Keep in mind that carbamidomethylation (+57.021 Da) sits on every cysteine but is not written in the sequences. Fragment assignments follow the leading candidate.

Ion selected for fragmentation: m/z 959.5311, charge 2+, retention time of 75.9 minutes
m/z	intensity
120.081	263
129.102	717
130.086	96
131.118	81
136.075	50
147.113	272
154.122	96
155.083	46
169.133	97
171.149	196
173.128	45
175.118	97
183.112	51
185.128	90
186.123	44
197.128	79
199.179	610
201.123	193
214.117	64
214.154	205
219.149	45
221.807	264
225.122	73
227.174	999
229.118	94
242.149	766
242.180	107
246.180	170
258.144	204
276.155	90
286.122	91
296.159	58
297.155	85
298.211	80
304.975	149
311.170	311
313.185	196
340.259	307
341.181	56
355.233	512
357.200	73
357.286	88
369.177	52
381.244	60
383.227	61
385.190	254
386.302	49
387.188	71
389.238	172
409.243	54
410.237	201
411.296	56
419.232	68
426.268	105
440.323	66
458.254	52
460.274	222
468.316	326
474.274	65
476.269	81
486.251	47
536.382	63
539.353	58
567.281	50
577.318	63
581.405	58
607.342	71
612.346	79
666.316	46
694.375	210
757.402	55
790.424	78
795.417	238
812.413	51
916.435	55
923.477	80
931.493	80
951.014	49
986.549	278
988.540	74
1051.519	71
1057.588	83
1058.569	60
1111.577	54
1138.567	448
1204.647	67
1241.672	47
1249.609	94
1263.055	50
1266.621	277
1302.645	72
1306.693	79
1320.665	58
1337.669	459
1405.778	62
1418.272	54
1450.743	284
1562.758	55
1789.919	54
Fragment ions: y1 +K 147.113, y2 +E 276.155, y3 +L 389.238, y4 +A 460.274, y5 +F 607.342, y6 +S 694.375, y7 +T 795.417, y8 +Q 923.477, y10 +SQ 1138.567, y11 +Q 1266.621, y12 +A 1337.669, y13 +L 1450.743, b2 +LL 227.174, b3 +L 340.259, b4 +Q 468.316, b5 +L 581.405, y1-18 129.102, y1-17 130.086, y2-18 258.144, y11-17 1249.609, a2 199.179, a4 440.323, precursor-17^2 951.014, internal-LA 185.128, internal-LQ-28 214.154, internal-LQ 242.149, internal-QLA 313.185, internal-LLQ 355.233, internal-LQLA 426.268, Imm-F 120.081
Ranking:
* LLLQLAQSQQTSFALEK | 0.99
PTMs: none; Formula: C86H144N22O27; Intensity explained: 59%; Cleavages seen: 14 of 16; Source protein: Uncharacterized protein C8orf76 homolog (Q9D2X8); Taxon: Mus musculus; Precursor neutral mass: 1917.048 Da

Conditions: The sample was obtained from Mus musculus. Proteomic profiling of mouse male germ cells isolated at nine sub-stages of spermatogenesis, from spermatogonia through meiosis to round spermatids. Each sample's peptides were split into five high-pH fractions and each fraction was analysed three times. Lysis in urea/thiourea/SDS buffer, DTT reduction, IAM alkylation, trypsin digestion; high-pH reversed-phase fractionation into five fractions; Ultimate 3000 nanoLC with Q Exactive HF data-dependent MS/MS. Conditions of this sample: material: male germ cells; fraction: fraction 5. The digest was prepared with trypsin. MS2 spectra: HCD, acquired on Q Exactive HF.